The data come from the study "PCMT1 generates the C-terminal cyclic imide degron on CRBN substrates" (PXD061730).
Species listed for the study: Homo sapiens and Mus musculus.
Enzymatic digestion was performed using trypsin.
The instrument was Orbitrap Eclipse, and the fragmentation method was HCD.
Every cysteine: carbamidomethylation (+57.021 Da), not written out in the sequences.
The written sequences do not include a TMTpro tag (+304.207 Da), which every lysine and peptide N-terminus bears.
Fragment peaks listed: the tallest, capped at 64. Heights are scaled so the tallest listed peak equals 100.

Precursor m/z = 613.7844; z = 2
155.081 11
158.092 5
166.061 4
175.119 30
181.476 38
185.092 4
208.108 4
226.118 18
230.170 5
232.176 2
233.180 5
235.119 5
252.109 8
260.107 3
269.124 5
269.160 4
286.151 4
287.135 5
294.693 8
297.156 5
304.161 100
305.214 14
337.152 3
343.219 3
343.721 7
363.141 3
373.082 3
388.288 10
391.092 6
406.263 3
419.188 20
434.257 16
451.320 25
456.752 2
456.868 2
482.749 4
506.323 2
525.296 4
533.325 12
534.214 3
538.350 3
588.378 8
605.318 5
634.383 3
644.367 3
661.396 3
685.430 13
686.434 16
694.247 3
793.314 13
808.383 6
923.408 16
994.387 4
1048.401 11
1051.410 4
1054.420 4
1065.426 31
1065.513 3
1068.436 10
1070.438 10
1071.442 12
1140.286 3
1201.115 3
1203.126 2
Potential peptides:
* EVCDDER - high, 99%
Mods: only the fixed ones; Chemical formula: C42[13C]7H80N12[15N]2O20S; Theoretical neutral mass: 1225.5570 Da; Share of listed intensity explained: 43%; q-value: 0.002
Peaks accounted for: 175.119 = y1, 304.161 = y2, 419.188 = y3, 534.214 = y4, 694.247 = y5, 793.314 = y6, 434.257 = b1, 533.325 = b2, 808.383 = b4, 923.408 = b5, 158.092 = y1-NH3, 286.151 = y2-H2O, 287.135 = y2-NH3, 406.263 = a1, 391.092 = int. CDD, 305.214 = tag ion